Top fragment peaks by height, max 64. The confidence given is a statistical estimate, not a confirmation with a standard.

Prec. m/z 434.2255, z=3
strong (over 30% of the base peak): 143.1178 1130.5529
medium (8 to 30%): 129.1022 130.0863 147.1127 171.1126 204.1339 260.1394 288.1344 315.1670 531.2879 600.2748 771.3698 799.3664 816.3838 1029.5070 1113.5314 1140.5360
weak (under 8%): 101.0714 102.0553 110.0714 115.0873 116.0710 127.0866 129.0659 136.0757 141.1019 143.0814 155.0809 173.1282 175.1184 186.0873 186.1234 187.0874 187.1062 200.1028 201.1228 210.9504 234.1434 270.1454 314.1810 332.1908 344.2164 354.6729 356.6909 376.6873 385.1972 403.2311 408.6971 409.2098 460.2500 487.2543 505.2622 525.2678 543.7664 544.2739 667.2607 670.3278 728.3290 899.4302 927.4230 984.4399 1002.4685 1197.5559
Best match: GLTGRP[+15.9949]GDAGAQGK (confidence 0.70)
Precursor neutral mass: 1299.655 Da
Fragment annotation: 101.0714 = Q immonium | 129.0659 = int AG | 129.1022 = y1-H2O | 130.0863 = y1-NH3 | 143.1178 = a2 | 147.1127 = y1 | 171.1126 = b2 | 186.0873 = int QG | 186.1234 = y2-H2O | 187.1062 = y2-NH3 | 200.1028 = int AQ | 204.1339 = y2 | 314.1810 = y3-H2O | 315.1670 = y3-NH3 | 332.1908 = y3 | 376.6873 = b8-H2O(2+) | 403.2311 = y4 | 408.6971 = y9(2+) | 460.2500 = y5 | 531.2879 = y6 | 816.3838 = y9 | 1029.5070 = y11 | 1113.5314 = y12-NH3 | 1130.5529 = y12

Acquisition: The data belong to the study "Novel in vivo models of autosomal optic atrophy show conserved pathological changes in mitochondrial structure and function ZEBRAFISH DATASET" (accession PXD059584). Material from Danio rerio was analysed. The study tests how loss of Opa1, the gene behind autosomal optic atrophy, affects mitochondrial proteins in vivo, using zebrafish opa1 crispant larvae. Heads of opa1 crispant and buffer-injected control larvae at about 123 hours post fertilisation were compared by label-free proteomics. The sample: material: larval heads. Enzyme: trypsin. MS instrument: Q Exactive. Fragments with a clear isotope pattern were recalculated as singly charged ions.